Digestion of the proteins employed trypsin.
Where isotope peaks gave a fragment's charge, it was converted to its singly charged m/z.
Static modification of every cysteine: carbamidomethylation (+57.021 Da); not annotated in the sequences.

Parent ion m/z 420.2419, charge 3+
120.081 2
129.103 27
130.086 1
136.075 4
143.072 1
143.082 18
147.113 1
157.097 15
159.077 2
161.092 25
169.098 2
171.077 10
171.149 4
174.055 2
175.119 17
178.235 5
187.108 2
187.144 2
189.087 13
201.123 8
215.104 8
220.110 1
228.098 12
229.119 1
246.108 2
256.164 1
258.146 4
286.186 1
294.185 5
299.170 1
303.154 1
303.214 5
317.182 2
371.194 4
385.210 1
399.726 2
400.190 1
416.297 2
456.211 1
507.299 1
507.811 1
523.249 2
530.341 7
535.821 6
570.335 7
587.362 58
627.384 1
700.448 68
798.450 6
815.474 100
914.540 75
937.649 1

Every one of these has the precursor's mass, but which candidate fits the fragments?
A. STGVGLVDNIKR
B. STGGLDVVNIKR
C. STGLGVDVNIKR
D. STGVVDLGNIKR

STGVVDLGNIKR, listed as D.

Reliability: high
Annotation: y7+ at 815.474, y8+ at 914.540, y6+ at 700.448, y5+ at 587.362, internal GV-CO at 129.103, a2+ at 161.092, y1+ at 175.119, internal GV at 157.097, b2+ at 189.087, b3-H2O+ at 228.098, b2-H2O+ at 171.077, internal DL-CO at 201.123, internal VD at 215.104, y4+ at 530.341, y5-NH3+ at 570.335, y10++ at 535.821, y7-NH3+ at 798.450, y2+ at 303.214, y5++ at 294.185, internal TGV at 258.146, internal GVVD at 371.194, internal TG at 159.077, b3+ at 246.108, y3+ at 416.297, y7-NH3++ at 399.726, internal VD-CO at 187.108, y2-NH3+ at 286.186, internal GVV at 256.164, internal VDLG at 385.210, internal DL at 229.119